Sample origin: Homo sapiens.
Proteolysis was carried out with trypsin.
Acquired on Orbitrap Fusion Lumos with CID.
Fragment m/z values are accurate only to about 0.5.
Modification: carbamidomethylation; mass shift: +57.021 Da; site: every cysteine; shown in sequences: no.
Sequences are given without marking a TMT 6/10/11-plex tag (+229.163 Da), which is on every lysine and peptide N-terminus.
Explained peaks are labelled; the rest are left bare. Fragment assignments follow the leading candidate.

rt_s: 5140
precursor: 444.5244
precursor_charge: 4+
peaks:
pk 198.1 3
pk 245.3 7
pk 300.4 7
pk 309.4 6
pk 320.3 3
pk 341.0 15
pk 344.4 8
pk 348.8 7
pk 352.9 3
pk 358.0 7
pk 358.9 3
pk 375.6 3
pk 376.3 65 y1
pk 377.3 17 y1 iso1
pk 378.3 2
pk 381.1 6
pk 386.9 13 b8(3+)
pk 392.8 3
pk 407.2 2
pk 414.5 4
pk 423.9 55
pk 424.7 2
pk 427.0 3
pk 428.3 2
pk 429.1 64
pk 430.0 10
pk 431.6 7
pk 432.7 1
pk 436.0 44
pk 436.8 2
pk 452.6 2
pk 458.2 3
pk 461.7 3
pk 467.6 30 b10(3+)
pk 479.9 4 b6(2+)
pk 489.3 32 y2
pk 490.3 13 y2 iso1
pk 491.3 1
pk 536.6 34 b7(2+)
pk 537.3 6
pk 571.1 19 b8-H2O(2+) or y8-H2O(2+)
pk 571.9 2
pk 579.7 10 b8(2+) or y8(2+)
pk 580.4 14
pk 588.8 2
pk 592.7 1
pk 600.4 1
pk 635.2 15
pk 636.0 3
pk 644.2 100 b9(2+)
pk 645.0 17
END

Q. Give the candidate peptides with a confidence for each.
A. HIHLMPLSQIK
Estimated confidence: 0.90

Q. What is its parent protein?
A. Protein ECT2 (ECT2, Q9H8V3), residues 729 to 739.